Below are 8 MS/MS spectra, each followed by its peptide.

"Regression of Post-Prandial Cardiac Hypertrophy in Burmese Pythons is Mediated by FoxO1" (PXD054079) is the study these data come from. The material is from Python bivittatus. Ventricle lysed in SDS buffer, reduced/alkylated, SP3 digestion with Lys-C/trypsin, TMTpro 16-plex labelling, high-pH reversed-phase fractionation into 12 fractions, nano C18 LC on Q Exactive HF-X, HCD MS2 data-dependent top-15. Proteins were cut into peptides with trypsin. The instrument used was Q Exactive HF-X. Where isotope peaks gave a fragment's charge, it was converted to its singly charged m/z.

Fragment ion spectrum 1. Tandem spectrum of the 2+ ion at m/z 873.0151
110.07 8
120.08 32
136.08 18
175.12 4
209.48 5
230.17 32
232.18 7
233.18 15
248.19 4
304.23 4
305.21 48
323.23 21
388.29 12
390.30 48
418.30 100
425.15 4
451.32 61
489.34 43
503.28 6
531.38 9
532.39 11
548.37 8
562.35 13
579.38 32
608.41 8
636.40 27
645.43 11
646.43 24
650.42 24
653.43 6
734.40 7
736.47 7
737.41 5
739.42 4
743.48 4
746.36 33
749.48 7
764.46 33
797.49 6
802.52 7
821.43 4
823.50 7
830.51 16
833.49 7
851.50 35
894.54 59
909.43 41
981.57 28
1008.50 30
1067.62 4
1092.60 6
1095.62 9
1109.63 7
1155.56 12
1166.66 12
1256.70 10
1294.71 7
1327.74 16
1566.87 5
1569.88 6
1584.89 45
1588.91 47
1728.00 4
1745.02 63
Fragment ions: y1+ +K[+304.2071] at 451.32 | y2+ +Q at 579.38 | y3+ +A at 650.42 | y4+ +F at 797.49 | y5+ +P at 894.54 | y6+ +S at 981.57 | y7+ +Q at 1109.63 | y8+ +F at 1256.70 | y9+ +A at 1327.74 | b1+ +[+304.2071]-I at 418.30 | b2+ +A at 489.34 | b3+ +F at 636.40 | b4+ +Q at 764.46 | b5+ +S at 851.50 | b7+ +PF at 1095.62 | b8+ +A at 1166.66 | b9+ +Q at 1294.71 | y2-NH3+ at 562.35 | y7-NH3+ at 1092.60 | b5-H2O+ at 833.49 | a1+ at 390.30 | a3+ at 608.41 | a4+ at 736.47 | a5+ at 823.50 | a7+ at 1067.62 | prec+ at 1745.02 | immonium F at 120.08 | intact tag at 305.21
Sequence: [+304.2071]-IAFQSPFAQK[+304.2071] [confident, 99%]
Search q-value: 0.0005

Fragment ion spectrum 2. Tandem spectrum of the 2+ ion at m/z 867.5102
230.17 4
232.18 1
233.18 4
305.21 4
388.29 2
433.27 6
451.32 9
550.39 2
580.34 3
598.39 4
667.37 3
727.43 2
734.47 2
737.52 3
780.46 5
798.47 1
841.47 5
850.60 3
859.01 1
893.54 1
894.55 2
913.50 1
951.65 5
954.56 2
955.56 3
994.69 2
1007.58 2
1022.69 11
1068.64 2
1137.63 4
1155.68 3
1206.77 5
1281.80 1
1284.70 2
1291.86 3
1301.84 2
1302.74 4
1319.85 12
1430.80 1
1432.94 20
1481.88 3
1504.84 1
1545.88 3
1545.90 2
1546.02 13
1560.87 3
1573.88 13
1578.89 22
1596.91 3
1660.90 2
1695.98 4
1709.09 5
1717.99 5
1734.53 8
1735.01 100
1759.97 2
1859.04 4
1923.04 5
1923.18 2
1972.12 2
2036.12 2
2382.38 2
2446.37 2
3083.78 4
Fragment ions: y1+ +K[+304.2071] at 451.32 | y2+ +F at 598.39 | y3+ +E at 727.43 | y4+ +N at 841.47 | y5+ +L at 954.56 | b1+ +[+304.2071]-Q at 433.27 | b2+ +F at 580.34 | b3+ +S at 667.37 | b4+ +I at 780.46 | b5+ +L at 893.54 | b6+ +N at 1007.58 | intact tag at 305.21
Sequence: [+304.2071]-QFSILNEFK[+304.2071] [probable, 90%]
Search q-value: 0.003

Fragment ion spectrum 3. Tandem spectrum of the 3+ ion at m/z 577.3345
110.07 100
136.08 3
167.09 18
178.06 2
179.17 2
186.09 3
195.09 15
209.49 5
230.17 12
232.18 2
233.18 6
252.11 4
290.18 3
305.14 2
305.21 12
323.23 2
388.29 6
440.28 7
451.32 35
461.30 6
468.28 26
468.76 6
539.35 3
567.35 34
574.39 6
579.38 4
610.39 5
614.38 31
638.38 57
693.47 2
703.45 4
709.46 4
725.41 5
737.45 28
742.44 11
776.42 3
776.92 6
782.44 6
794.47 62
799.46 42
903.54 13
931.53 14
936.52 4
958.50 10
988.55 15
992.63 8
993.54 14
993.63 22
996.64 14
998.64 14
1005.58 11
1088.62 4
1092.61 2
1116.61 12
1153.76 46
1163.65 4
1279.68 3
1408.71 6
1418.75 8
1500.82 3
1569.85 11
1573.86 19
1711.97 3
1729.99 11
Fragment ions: y1+ +K[+304.2071] at 451.32 | y2+ +Y at 614.38 | y3+ +Q at 742.44 | y4+ +G at 799.46 | y5+ +H at 936.52 | y5++ at 468.76 | y6+ +G at 993.54 | y7+ +V at 1092.61 | y8+ +A at 1163.65 | b1+ +[+304.2071]-Y at 468.28 | b2+ +V at 567.35 | b3+ +A at 638.38 | b4+ +V at 737.45 | b5+ +G at 794.47 | b6+ +H at 931.53 | b7+ +G at 988.55 | b8+ +Q at 1116.61 | b9+ +Y at 1279.68 | y3-NH3+ at 725.41 | y4-NH3+ at 782.44 | a1+ at 440.28 | a2+ at 539.35 | a3+ at 610.39 | a4+ at 709.46 | a6+ at 903.54 | a8+ at 1088.62 | prec+ at 1729.99 | internal GH-CO at 167.09 | internal GQ at 186.09 | internal GH at 195.09 | internal GHG at 252.11 | immonium H at 110.07 | immonium Y at 136.08 | intact tag at 305.21
Sequence: [+304.2071]-YVAVGHGQYK[+304.2071] [confident, 99%]
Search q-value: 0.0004

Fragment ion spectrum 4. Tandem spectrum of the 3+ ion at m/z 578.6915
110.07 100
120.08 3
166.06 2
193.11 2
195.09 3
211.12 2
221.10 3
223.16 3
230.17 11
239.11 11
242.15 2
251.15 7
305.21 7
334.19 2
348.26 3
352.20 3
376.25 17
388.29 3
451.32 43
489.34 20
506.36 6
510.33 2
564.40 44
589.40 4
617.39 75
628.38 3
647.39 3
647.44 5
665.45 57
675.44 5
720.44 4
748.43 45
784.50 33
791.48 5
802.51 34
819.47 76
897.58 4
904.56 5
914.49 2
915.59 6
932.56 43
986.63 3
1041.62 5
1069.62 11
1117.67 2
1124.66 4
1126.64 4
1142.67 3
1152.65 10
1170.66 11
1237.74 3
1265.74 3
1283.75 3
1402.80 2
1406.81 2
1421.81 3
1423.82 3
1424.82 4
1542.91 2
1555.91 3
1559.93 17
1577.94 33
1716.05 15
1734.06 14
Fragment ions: y1+ +K[+304.2071] at 451.32 | y2+ +L at 564.40 | y3+ +T at 665.45 | y4+ +H at 802.51 | y5+ +L at 915.59 | y6+ +A at 986.63 | y7+ +M at 1117.67 | b1+ +[+304.2071]-A at 376.25 | b2+ +L at 489.34 | b3+ +Q at 617.39 | b4+ +M at 748.43 | b5+ +A at 819.47 | b6+ +L at 932.56 | b7+ +H at 1069.62 | b8+ +T at 1170.66 | b9+ +L at 1283.75 | y3-H2O+ at 647.44 | y4-H2O+ at 784.50 | y5-H2O+ at 897.58 | b8-H2O+ at 1152.65 | b9-H2O+ at 1265.74 | a1+ at 348.26 | a3+ at 589.40 | a4+ at 720.44 | a5+ at 791.48 | a6+ at 904.56 | a7+ at 1041.62 | a8+ at 1142.67 | prec+ at 1734.06 | internal HT-CO at 211.12 | internal HT-H2O at 221.10 | internal LH-CO at 223.16 | internal HT at 239.11 | internal LQ at 242.15 | internal LH at 251.15 | internal LHT-H2O at 334.19 | internal LHT at 352.20 | immonium H at 110.07 | intact tag at 305.21
Sequence: [+304.2071]-ALQMALHTLK[+304.2071] [confident, 99%]
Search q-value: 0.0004

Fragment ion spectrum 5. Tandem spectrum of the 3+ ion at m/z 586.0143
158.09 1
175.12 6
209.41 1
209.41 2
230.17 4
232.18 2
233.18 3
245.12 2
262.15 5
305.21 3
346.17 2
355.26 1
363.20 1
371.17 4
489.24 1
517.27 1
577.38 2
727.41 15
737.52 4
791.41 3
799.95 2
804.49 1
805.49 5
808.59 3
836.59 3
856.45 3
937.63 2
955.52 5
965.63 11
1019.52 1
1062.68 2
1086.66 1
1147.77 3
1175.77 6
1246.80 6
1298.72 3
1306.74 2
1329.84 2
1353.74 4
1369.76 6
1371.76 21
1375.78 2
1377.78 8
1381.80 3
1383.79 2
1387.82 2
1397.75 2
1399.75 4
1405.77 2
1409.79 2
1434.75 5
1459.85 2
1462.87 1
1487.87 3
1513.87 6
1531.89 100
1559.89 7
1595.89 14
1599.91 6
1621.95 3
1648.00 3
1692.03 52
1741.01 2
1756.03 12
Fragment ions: y1+ +R at 175.12 | y2+ +S at 262.15 | y3+ +T at 363.20 | y7+ at 791.41 | y9+ +VE at 1019.52 | b1+ +[+304.2071]-K[+304.2071] at 737.52 | b2+ +V at 836.59 | b3+ +E at 965.63 | b4+ +P at 1062.68 | b5+ +L at 1175.77 | b6+ +A at 1246.80 | y1-NH3+ at 158.09 | y2-NH3+ at 245.12 | y3-NH3+ at 346.17 | y5-CH4SO+ at 517.27 | y7-CH4SO+ at 727.41 | y8-CH4SO+ at 856.45 | y9-CH4SO+ at 955.52 | b7-CH4SO+ at 1329.84 | a2+ at 808.59 | a3+ at 937.63 | a5+ at 1147.77 | prec+ at 1756.03 | intact tag at 305.21
Sequence: [+304.2071]-K[+304.2071]VEPLAM[+15.9949]TSR [probable, 90%]
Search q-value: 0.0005

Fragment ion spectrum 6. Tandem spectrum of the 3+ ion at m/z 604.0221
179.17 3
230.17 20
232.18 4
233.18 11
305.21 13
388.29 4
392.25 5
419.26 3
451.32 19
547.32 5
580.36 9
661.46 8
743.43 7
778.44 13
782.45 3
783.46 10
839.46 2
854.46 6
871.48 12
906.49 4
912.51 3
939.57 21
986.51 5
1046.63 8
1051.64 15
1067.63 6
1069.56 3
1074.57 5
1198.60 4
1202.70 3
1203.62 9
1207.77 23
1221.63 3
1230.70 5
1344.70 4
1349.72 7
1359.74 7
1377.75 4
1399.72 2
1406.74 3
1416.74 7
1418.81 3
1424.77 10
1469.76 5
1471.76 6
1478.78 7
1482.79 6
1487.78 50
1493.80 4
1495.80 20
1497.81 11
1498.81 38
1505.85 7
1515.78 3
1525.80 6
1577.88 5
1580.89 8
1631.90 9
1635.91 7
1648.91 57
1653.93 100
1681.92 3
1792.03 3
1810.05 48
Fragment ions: y1+ +K[+304.2071] at 451.32 | y2+ +E at 580.36 | y3+ +Y at 743.43 | y4+ +Q at 871.48 | y5+ +D at 986.51 | y6+ +K[+304.2071] at 1418.81 | b1+ +[+304.2071]-S at 392.25 | b3+ +K[+304.2071]D at 939.57 | b4+ +Q at 1067.63 | b5+ +Y at 1230.70 | b6+ +E at 1359.74 | y4-NH3+ at 854.46 | a5+ at 1202.70 | prec+ at 1810.05 | intact tag at 305.21
Sequence: [+304.2071]-SK[+304.2071]DQYEK[+304.2071] [probable, 90%]
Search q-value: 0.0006

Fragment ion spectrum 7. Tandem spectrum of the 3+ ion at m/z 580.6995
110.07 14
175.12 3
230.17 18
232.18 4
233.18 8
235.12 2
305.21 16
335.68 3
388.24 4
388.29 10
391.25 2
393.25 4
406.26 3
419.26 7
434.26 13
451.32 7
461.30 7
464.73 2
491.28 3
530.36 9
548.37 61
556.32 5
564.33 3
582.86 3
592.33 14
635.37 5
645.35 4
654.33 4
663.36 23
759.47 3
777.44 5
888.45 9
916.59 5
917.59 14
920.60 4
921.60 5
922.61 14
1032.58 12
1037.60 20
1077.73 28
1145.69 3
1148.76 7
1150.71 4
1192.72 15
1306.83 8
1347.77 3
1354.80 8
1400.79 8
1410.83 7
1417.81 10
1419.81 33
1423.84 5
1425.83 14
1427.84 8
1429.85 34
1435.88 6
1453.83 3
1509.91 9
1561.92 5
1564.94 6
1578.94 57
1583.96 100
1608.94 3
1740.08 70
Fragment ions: y1+ +K[+304.2071] at 451.32 | y2+ +P at 548.37 | y4+ +PK[+304.2071] at 1077.73 | y5+ +A at 1148.76 | y7+ +GT at 1306.83 | b1+ +[+304.2071]-E at 434.26 | b2+ +G at 491.28 | b3+ +T at 592.33 | b4+ +A at 663.36 | b6+ +PK[+304.2071] at 1192.72 | y2-H2O+ at 530.36 | b4-H2O+ at 645.35 | a1+ at 406.26 | a3+ at 564.33 | a4+ at 635.37 | prec+ at 1740.08 | intact tag at 305.21
Sequence: [+304.2071]-EGTAPK[+304.2071]PK[+304.2071] [confident, 99%]
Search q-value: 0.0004

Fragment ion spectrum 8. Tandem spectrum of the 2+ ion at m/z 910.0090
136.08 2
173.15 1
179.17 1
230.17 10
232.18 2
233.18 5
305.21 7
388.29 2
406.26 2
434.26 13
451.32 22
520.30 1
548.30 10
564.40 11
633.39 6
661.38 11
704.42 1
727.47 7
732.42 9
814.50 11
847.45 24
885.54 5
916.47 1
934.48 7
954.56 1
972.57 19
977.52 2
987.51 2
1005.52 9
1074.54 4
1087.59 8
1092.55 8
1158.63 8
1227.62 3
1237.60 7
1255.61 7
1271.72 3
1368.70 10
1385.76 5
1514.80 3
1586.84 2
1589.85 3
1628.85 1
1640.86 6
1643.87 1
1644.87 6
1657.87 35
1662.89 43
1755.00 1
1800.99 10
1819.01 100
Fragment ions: y1+ +K[+304.2071] at 451.32 | y2+ +L at 564.40 | y3+ +Y at 727.47 | y4+ +S at 814.50 | y5+ +A at 885.54 | y6+ +S at 972.57 | y7+ +D at 1087.59 | y8+ +A at 1158.63 | y9+ +L at 1271.72 | y10+ +N at 1385.76 | b1+ +[+304.2071]-E at 434.26 | b2+ +N at 548.30 | b3+ +L at 661.38 | b4+ +A at 732.42 | b5+ +D at 847.45 | b6+ +S at 934.48 | b7+ +A at 1005.52 | b8+ +S at 1092.55 | b9+ +Y at 1255.61 | b10+ +L at 1368.70 | y6-H2O+ at 954.56 | b6-H2O+ at 916.47 | b7-H2O+ at 987.51 | b8-H2O+ at 1074.54 | b9-H2O+ at 1237.60 | a1+ at 406.26 | a2+ at 520.30 | a3+ at 633.39 | a4+ at 704.42 | a7+ at 977.52 | a9+ at 1227.62 | prec+ at 1819.01 | immonium Y at 136.08 | intact tag at 305.21
Sequence: [+304.2071]-ENLADSASYLK[+304.2071] [confident, 99%]
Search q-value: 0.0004